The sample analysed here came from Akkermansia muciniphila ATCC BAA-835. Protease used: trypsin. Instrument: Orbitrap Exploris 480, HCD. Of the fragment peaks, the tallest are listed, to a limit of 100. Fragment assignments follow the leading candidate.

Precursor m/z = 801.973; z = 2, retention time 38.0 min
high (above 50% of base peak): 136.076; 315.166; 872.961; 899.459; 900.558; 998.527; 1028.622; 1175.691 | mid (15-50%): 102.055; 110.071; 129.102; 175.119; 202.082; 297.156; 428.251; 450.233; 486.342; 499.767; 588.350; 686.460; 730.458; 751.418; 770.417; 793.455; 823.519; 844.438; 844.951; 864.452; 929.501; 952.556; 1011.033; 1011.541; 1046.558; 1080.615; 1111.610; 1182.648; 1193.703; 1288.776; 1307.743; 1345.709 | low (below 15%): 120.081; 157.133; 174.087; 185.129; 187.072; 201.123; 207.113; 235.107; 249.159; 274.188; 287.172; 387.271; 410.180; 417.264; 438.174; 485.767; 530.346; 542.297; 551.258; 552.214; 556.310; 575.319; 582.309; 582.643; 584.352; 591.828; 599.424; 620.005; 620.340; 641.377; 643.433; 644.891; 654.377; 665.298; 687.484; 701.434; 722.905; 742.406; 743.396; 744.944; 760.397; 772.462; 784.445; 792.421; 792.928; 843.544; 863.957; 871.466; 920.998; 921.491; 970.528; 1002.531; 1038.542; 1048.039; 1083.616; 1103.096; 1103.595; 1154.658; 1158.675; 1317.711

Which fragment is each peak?
530.346 = y4; 730.458 = y6; 843.544 = y7; 900.558 = y8; 1028.622 = y9; 1175.691 = y10; 588.350 = y10 2+; 1288.776 = y11; 644.891 = y11 2+; 701.434 = y12 2+; 744.944 = y13 2+; 202.082 = b2; 315.166 = b3; 428.251 = b4; 575.319 = b5; 760.397 = b7; 129.102 = y1-H2O; 297.156 = b3-H2O; 174.087 = a2; 287.172 = a3; 793.455 = p-NH3 2+; 120.081 = F immonium

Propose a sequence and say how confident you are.
NSLLFQGISLINRK
Estimated confidence: 99%
Close rivals: none
Probably mixed in: VRLTNGEEVIAYIGGEGHNLQEHSIVLVR, 4+, precursor 801.43. Ions: 175.119 = y1; 274.188 = y2; 387.271 = y3; 486.342 = y4; 584.352 = b5; 599.424 = y5; 641.377 = b6; 686.460 = y6; 770.417 = b7; 823.519 = y7; 899.459 = b8; 952.556 = y8; 998.527 = b9; 1080.615 = y9; 1111.610 = b10; 1182.648 = b11; 1193.703 = y10; 1307.743 = y11; 1345.709 = b12